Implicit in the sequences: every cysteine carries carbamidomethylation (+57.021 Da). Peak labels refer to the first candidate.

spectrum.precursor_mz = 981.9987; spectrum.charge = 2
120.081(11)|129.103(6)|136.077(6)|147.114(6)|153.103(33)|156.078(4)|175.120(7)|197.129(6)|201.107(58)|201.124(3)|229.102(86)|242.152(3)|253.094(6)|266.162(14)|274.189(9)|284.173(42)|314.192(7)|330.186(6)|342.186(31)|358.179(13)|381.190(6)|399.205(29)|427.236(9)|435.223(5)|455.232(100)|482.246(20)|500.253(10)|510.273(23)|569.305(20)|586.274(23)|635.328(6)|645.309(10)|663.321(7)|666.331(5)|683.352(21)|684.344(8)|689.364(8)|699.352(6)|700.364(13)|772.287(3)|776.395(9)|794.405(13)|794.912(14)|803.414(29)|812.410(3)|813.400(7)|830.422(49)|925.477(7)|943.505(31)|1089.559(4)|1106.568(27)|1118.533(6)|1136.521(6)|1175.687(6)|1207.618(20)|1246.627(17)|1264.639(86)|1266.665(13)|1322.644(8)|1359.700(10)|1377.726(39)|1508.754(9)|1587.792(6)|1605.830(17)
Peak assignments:
147.114	y1+
284.173	y2+
399.205	y3+
569.305	y5+
683.352	y6+
830.422	y7+
943.505	y8+
1106.568	y9+
1207.618	y10+
1264.639	y11+
1377.726	y12+
689.364	y12++
1508.754	y13+
1605.830	y14+
803.414	y14++
358.179	b3+
455.232	b4+
586.274	b5+
699.352	b6+
129.103	y1-H2O+
266.162	y2-H2O+
381.190	y3-H2O+
666.331	y6-NH3+
812.410	y7-H2O+
813.400	y7-NH3+
1246.627	y11-H2O+
794.405	y14-H2O++
330.186	a3+
427.236	a4+
197.129	int(VP)
201.107	int(PM-CO)
229.102	int(PM)
253.094	int(DH)
342.186	int(PML)
663.321	int(PMLGTY)
120.081	imm(F)
136.077	imm(Y)
794.912	y14-H2O++ isotope
Peptide: (pyro)-QFVPMLGTYIFNGIDHK, very strong, 99%
Modified residues: cyclisation to pyroglutamate on the N-terminus
Chemical formula: C93H135N21O24S
Precursor error: +6.1 ppm
Backbone bonds with an ion: 13 of 16
Precursor neutral mass: 1961.983 Da

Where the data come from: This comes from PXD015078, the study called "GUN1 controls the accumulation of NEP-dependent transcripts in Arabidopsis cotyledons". Sample source (organism): Arabidopsis thaliana. Conditions of this sample: strain: Col-0; genotype: wild type; material: seedlings (cotyledons); treatment: lincomycin; time: 6 days after sowing; extract: soluble protein fraction. The proteins had been digested by trypsin. The measurements were made on Q Exactive.